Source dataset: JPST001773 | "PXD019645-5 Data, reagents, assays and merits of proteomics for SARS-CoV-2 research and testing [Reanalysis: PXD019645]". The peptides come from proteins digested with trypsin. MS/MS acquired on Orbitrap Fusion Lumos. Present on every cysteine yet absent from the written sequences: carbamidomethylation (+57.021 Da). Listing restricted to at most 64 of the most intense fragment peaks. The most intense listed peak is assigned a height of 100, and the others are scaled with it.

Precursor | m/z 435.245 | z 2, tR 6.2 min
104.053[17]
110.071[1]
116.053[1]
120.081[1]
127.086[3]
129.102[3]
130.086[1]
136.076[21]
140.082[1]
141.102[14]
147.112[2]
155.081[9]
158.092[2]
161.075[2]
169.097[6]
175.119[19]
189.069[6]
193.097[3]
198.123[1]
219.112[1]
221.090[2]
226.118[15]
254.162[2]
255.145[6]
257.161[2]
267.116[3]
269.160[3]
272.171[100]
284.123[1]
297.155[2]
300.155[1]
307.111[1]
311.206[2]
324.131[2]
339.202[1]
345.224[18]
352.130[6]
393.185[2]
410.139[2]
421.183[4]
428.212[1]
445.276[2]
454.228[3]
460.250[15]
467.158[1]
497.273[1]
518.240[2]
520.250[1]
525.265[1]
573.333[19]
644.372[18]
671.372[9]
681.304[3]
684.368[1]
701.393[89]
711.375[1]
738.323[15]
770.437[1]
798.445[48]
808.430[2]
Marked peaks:
175.119 y(1)+
644.372 y(6)+
701.393 y(7)+
798.445 y(8)+
169.097 b(2)+
226.118 b(3)+
158.092 y(1)-NH3+
684.368 y(7)-NH3+
141.102 a(2)+
198.123 a(3)+
127.086 internal-PG-CO
155.081 internal-PG
Potential peptides:
1. APGTSLPAR 0.75
2. APGTSLAPR 0.20
Precursor neutral mass: 868.475 Da